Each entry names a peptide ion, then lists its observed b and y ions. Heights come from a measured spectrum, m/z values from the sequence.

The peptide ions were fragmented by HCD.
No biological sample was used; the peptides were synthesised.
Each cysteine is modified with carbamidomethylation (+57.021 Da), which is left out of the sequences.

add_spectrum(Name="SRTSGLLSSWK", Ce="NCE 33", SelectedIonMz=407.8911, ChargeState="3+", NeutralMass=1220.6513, msms=[(147.113, 39, "y1+"), (244.140, 6, "b2+"), (333.192, 32, "y2+"), (420.224, 22, "y3+"), (432.220, 4, "b4+"), (489.242, 100, "b5+"), (507.256, 70, "y4+"), (602.326, 88, "b6+"), (620.340, 22, "y5+")])

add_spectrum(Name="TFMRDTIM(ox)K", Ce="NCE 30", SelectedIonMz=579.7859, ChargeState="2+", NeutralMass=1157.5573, msms=[(147.113, 83, "y1+"), (249.123, 27, "b2+"), (294.148, 62, "y2+"), (651.292, 36, "b5+"), (752.340, 42, "b6+"), (865.424, 100, "b7+"), (910.448, 22, "y7+"), (1012.459, 44, "b8+")])

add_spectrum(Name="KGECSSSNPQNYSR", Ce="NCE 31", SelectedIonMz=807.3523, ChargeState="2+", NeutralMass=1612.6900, msms=[(175.119, 11, "y1+"), (186.124, 7, "b2+"), (262.151, 14, "y2+"), (315.166, 14, "b3+"), (425.214, 16, "y3+"), (475.197, 7, "b4+"), (539.257, 12, "y4+"), (562.229, 9, "b5+"), (649.261, 5, "b6+"), (650.273, 4, "y11++"), (667.316, 4, "y5+"), (736.293, 7, "b7+"), (743.305, 6, "y13++"), (764.369, 100, "y6+"), (850.336, 35, "b8+"), (878.411, 20, "y7+"), (965.444, 23, "y8+"), (1052.476, 25, "y9+"), (1075.447, 8, "b10+"), (1139.508, 31, "y10+"), (1189.490, 5, "b11+"), (1299.538, 28, "y11+"), (1352.554, 2, "b12+"), (1428.581, 7, "y12+"), (1439.586, 2, "b13+"), (1485.602, 37, "y13+")])

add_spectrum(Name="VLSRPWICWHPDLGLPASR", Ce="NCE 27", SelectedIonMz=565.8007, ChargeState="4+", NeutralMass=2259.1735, msms=[(175.119, 2, "y1+"), (213.160, 8, "b2+"), (215.624, 26, "y4++"), (262.151, 2, "y2+"), (333.188, 5, "y3+"), (430.241, 32, "y4+"), (463.259, 8, "y9++"), (531.788, 2, "y10++"), (554.285, 2, "b13+++"), (600.346, 3, "y6+"), (654.337, 4, "y16+++"), (668.343, 6, "b10++"), (683.348, 100, "y17+++"), (704.843, 4, "y12++"), (713.430, 3, "y7+"), (721.042, 63, "y18+++"), (739.425, 2, "b6+"), (774.382, 2, "b12++"), (828.457, 2, "y8+"), (830.924, 1, "b13++"), (859.435, 34, "b14++"), (902.951, 4, "y15++"), (915.977, 9, "b15++"), (925.510, 11, "y9+"), (1335.678, 2, "b10+")])

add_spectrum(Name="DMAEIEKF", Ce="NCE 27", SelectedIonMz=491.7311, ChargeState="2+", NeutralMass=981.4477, msms=[(166.086, 29, "y1+"), (247.075, 48, "b2+"), (294.181, 26, "y2+"), (318.112, 18, "b3+"), (368.697, 3, "y6++"), (423.224, 18, "y3+"), (434.218, 3, "y7++"), (447.154, 13, "b4+"), (536.308, 25, "y4+"), (560.238, 2, "b5+"), (665.350, 31, "y5+"), (689.281, 2, "b6+"), (736.388, 100, "y6+")])